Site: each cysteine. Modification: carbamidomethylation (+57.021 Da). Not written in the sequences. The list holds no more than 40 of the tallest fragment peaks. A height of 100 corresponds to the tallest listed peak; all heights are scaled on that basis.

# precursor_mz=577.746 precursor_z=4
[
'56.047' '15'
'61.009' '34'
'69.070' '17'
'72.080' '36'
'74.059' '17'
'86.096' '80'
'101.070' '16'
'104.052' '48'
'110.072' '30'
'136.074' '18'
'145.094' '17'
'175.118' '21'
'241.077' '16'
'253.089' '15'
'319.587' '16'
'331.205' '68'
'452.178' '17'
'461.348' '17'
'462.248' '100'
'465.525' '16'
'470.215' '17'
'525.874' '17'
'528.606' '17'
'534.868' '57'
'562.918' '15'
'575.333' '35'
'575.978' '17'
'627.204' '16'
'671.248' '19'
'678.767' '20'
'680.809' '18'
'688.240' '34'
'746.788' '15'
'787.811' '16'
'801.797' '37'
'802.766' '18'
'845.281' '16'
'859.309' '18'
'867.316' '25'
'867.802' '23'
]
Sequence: DMHDQYGTPYEVQMLMGVR with a potassium ion in place of a proton (+37.956 Da) (unlocalised) (prob. 0.40)
Observed mass: 2306.955 Da
Peak labels: y1 at 175.118, y3 at 331.205, y4 at 462.248, y5 at 575.333, y11++ at 680.809, b11++ at 688.240, b13++ at 801.797, b14++ at 867.316, b4-H2O++ at 241.077, Imm-V at 72.080, Imm-T at 74.059, Imm-L/I at 86.096, Imm-Q at 101.070, Imm-M at 104.052, Imm-H at 110.072, Imm-Y at 136.074

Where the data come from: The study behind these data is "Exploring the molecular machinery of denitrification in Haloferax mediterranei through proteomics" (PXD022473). The sample was obtained from Haloferax mediterranei ATCC 33500. Sample conditions: strain: R-4 (ATCC 33500); material: membrane fraction (detergent micelles); genotype: wild type; treatment: anaerobic with 50 mM nitrate (denitrifying); time: 6 days anaerobic incubation; medium: 20% salt water with 0.5% yeast extract; extract: Triton X-100 solubilised membrane proteins; method: reversed-phase peptide LC, positive ESI QTOF, Auto MS/MS. The sample was digested using trypsin. Fragmentation method: CID.